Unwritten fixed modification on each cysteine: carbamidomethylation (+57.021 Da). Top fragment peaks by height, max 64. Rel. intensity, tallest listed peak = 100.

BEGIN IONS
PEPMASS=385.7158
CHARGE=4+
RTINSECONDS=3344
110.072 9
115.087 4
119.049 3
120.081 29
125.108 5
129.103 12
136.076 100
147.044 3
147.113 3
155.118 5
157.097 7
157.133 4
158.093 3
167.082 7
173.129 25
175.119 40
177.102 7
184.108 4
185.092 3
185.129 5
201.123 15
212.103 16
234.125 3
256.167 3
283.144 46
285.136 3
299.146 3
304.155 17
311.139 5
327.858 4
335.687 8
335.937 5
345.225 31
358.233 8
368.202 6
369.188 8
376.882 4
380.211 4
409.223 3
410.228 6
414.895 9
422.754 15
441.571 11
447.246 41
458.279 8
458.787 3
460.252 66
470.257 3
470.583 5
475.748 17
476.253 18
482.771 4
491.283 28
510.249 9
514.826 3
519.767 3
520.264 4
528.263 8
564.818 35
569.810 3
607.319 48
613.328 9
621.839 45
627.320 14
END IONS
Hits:
* LSPNFHEAVTLRR [0.99]
PTMs: none | Molecular formula: C68H110N22O19 | Precursor mass error: +1.5 ppm | Bonds covered: 8 of 12 | Measured neutral mass: 1538.834 Da | Order not fixed by the main ion series: A8-R12
Fragment annotation: 175.119 y1+, 358.233 y6++, 422.754 y7++, 491.283 y8++, 327.858 y8+++, 564.818 y9++, 376.882 y9+++, 621.839 y10++, 414.895 y10+++, 447.246 y11+++, 335.687 y11++++, 476.253 y12+++, 201.123 b2+, 158.093 y1-NH3+, 482.771 y8-NH3++, 613.328 y10-NH3++, 173.129 a2+, 110.072 H immonium, 120.081 F immonium, 335.937 y11++++ 13C

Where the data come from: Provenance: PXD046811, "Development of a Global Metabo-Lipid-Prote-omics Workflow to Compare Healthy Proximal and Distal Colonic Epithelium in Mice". Sample from Mus musculus. The proteins underwent trypsin digestion. Note that the data were acquired on Q Exactive HF-X with HCD fragmentation.